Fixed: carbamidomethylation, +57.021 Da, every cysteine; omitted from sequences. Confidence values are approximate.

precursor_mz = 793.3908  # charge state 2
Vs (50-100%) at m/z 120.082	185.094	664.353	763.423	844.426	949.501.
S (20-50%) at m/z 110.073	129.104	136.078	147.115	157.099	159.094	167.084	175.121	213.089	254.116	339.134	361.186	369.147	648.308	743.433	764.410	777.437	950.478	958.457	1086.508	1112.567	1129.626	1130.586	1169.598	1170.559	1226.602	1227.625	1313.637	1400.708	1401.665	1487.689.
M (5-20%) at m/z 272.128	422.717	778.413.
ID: PSSSGGYWVGMSTIR picked at isotope +1
ID confidence: 0.90
Alternatives: none close
Mods: none; Monoisotopic mass: 1583.7402 Da; Matched intensity: 46%; Cleavages seen: 10 of 14; Measured neutral mass: 1584.767 Da (M+1 peak); Order taken from the database: G10-I14
Annotation: y6 at 664.353, y8 at 949.501, b2 at 185.094, y7 at 763.423, a2 at 157.099, y11 at 1226.602, y1 at 175.121, y14 at 1487.689, imm. Y at 136.078, y10 at 1169.598, b3-18 at 254.116, imm. W at 159.094, y12 at 1313.637, y9 at 1112.567, b2-18 at 167.084, b3 at 272.128

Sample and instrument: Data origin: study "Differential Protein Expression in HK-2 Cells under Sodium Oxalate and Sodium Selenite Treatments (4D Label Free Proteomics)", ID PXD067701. Material from Homo sapiens was analysed. Recorded for this sample: strain: HK-2; material: cells. Digestion of the proteins employed trypsin. Fragmentation by HCD; spectra measured on Q Exactive.